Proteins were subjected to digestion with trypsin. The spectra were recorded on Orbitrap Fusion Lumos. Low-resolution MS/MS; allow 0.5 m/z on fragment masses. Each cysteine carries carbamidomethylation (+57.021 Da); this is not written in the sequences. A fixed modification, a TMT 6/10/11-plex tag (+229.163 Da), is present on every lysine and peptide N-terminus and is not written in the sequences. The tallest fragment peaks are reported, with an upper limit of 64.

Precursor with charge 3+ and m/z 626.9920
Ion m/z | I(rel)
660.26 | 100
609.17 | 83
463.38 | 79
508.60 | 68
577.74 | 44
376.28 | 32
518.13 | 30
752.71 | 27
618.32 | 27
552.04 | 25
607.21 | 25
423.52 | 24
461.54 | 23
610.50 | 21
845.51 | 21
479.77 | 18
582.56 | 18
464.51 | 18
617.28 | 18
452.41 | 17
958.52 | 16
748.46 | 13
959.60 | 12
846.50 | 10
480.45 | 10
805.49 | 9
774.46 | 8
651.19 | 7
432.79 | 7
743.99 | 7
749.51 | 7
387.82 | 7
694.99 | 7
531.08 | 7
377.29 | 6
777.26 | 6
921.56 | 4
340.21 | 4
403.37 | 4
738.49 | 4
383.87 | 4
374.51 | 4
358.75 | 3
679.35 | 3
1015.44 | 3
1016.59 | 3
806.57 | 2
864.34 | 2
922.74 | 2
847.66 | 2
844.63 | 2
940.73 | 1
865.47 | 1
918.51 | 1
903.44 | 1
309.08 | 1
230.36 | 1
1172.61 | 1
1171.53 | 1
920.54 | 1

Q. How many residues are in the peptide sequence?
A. The peptide is 13 residues long.

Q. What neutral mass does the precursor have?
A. Result 1877.954 Da; calc: (m/z − 1.00728) × 3.

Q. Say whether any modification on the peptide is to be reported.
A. Yes, it carries phosphorylation on S10.

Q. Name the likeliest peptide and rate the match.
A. ETSNIALGSS(+79.97)FSK (95%)

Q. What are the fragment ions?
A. 340.21 = y4-98(2+); 376.28 = y1; 377.29 = y1 isotope; 383.87 = y5-98(2+); 423.52 = b6(2+); 432.79 = y5(2+); 452.41 = y6-18(2+); 461.54 = y6(2+); 463.38 = y2; 464.51 = y2 isotope; 479.77 = b7(2+); 508.60 = b8(2+); 518.13 = y7(2+); 552.04 = b9(2+); 610.50 = y3; 660.26 = b11-98(2+); 679.35 = y4-98; 752.71 = b12(2+) or y12-17(2+); 774.46 = b5; 845.51 = b6; 846.50 = b6 isotope; 864.34 = y5; 865.47 = y5 isotope; 921.56 = y6; 922.74 = y6 isotope; 958.52 = b7; 959.60 = b7 isotope

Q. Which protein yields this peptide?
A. Zinc finger CCCH domain-containing protein 6 (ZC3H6, P61129), residues 179 to 191.

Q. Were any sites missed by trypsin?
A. None were missed.

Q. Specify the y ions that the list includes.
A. y1, y2, y3, y5, y6 and y7.

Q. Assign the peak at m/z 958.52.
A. At m/z 958.52 the ion is b7, which denotes the first 7 residues (ETSNIAL), charge 1+.